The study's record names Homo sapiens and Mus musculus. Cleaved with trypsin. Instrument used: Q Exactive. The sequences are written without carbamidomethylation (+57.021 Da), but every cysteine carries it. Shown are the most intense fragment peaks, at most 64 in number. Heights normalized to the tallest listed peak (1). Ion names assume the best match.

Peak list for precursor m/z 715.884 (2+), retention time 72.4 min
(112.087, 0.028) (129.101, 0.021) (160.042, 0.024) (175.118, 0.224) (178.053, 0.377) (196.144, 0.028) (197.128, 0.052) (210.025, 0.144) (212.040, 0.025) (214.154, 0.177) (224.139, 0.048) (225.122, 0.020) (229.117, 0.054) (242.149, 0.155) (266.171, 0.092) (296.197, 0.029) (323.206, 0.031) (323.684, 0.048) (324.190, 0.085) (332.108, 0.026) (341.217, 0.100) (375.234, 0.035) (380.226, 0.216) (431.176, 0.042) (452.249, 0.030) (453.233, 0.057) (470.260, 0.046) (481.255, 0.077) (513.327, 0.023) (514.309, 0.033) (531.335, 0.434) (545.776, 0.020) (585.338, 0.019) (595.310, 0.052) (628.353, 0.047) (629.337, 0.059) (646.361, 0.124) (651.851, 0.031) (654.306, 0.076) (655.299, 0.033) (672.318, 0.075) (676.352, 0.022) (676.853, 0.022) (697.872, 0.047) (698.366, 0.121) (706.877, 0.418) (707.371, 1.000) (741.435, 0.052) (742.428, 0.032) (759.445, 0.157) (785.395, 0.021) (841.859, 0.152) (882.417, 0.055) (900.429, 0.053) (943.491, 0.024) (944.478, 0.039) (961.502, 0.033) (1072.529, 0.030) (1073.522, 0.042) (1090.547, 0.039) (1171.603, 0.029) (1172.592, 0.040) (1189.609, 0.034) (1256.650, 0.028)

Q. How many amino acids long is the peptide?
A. The peptide is 12 residues long.

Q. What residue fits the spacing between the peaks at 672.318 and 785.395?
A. The spacing of 113.077 matches leucine or isoleucine (L/I), whose residue mass is 113.084.

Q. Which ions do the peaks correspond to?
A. y1 175.118; y4 531.335; y5 646.361; y6 759.445; y6^2 380.226; y8 961.502; y8^2 481.255; y9 1090.547; y9^2 545.776; y10 1189.609; y10^2 595.310; y11^2 651.851; b2 242.149; b3 341.217; b4 470.260; b6 672.318; b7 785.395; b8 900.429; b11 1256.650; y4-H2O 513.327; y4-NH3 514.309; y5-H2O 628.353; y5-NH3 629.337; y6-H2O 741.435; y8-H2O 943.491; y8-NH3 944.478; y9-H2O 1072.529; y9-NH3 1073.522; y10-H2O 1171.603; y10-NH3 1172.592; b2-H2O 224.139; b2-NH3 225.122; b3-H2O 323.206; b3-NH3 324.190; b4-H2O 452.249; b4-NH3 453.233; b6-H2O 654.306; b8-H2O 882.417; a2 214.154; prec-H2O^2 706.877; prec-NH3^2 707.371; int VE 229.117; int ESD 332.108; int VESD 431.176; R-NH3 immonium 112.087

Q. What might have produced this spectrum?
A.
1. QLVESDIN(deam)SLRR [secure, 99%]

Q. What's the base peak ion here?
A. m/z 707.371 is labelled prec-NH3^2, which refers to the whole peptide after loss of ammonia.

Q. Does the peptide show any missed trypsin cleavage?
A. 1, on the C-terminal side of R11.